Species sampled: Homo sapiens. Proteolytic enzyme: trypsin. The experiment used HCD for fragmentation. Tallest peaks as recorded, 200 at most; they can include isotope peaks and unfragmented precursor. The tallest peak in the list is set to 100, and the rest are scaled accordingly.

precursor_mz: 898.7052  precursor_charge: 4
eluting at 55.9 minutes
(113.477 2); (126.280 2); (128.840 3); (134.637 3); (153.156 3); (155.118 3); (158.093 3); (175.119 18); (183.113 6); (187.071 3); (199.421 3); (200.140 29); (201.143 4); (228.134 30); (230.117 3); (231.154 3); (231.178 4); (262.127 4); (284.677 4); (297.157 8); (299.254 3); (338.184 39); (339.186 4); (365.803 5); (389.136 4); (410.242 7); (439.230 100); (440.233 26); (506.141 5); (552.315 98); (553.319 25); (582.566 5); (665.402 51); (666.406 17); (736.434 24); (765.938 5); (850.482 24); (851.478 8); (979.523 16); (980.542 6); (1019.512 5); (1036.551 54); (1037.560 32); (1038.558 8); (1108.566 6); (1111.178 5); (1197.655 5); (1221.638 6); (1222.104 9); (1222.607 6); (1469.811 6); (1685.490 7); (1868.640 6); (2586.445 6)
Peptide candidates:
* NLSIAESRPLDSRFPLEGASDADIGENALLTYR picked at isotope +1: good
Modifications: none
Monoisotopic mass: 3589.8013 Da
Protein match: Protocadherin alpha-4 (PCDHA4, Q9UN74)
Protein positions: 139-171
Measured neutral mass: 3590.792 Da (M+1 peak)
Fragment assignments:
  158.093 y1-NH3
  175.119 y1
  187.071 internal EG
  200.140 a2
  201.143 a2 iso1
  228.134 b2
  297.157 b3-H2O
  338.184 y2
  339.186 y2 iso1
  410.242 b4-H2O
  439.230 y3
  440.233 y3 iso1
  552.315 y4
  553.319 y4 iso1
  665.402 y5
  666.406 y5 iso1
  736.434 y6
  850.482 y7
  851.478 y7 iso1
  979.523 y8
  1019.512 y9-NH3
  1036.551 y9
  1037.560 y9 iso1
  1038.558 y9 iso2